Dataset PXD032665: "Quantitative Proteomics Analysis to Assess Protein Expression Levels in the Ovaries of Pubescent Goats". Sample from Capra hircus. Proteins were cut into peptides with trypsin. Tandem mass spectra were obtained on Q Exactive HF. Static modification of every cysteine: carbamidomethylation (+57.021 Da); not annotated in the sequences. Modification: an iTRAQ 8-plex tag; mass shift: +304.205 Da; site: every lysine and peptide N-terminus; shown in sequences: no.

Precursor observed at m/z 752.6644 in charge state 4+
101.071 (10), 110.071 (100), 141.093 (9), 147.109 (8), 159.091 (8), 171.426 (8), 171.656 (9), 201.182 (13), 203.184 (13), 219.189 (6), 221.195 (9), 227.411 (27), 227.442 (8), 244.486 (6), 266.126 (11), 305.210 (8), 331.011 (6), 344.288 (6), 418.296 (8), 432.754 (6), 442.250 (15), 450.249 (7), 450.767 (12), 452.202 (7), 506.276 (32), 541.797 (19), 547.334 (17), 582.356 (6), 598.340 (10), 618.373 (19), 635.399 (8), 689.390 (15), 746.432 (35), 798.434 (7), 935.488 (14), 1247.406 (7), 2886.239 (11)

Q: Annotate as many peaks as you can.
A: 582.356 -> y2 | 798.434 -> y4 | 935.488 -> y5 | 418.296 -> b1 | 547.334 -> b2 | 618.373 -> b3 | 746.432 -> b4 | 442.250 -> b5++ | 506.276 -> b6++ | 541.797 -> b7++ | 598.340 -> b8++ | 689.390 -> b10-H2O++ | 266.126 -> internal QH | 452.202 -> internal WHQ | 101.071 -> Imm-Q | 110.071 -> Imm-H | 159.091 -> Imm-W | 305.210 -> whole tag

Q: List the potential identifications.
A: LEAQHQALVTLWHQLHTDMK - high, 99%

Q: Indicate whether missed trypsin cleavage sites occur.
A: None present.